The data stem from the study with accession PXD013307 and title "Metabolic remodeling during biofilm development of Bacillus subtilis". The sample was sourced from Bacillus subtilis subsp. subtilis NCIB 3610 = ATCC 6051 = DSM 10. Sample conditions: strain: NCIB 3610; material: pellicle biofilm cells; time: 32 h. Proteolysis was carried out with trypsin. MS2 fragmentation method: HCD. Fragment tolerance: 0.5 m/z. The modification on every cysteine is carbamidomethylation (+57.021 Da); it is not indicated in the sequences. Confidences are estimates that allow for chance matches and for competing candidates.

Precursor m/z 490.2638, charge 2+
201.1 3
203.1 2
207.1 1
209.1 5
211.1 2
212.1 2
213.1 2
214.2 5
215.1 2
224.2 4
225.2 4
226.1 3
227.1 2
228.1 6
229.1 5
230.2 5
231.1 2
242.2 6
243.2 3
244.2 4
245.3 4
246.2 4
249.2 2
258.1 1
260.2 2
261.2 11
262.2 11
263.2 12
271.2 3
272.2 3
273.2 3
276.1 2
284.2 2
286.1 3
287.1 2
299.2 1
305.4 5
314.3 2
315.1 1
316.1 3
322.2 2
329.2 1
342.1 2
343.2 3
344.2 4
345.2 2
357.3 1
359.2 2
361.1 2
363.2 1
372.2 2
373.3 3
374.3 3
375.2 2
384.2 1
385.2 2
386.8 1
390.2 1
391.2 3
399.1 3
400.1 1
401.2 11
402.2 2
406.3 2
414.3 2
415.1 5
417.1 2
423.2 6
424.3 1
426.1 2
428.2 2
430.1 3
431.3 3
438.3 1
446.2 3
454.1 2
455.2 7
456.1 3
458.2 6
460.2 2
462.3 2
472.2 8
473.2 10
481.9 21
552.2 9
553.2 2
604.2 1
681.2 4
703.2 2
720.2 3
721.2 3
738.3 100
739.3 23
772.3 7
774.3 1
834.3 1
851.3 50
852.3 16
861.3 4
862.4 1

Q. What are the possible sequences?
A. KIGEETFR [near certain]

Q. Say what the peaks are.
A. 214.2 [a2] | 225.2 [b2-NH3] | 242.2 [b2] | 271.2 [a3] | 322.2 [y2] | 423.2 [y3] | 424.3 [y3 13C] | 428.2 [b4] | 552.2 [y4] | 553.2 [y4 13C] | 681.2 [y5] | 738.3 [y6] | 739.3 [y6 13C] | 851.3 [y7] | 852.3 [y7 13C]

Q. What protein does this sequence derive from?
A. L-threonine dehydratase biosynthetic IlvA (ilvA, P37946), residues 248 to 255.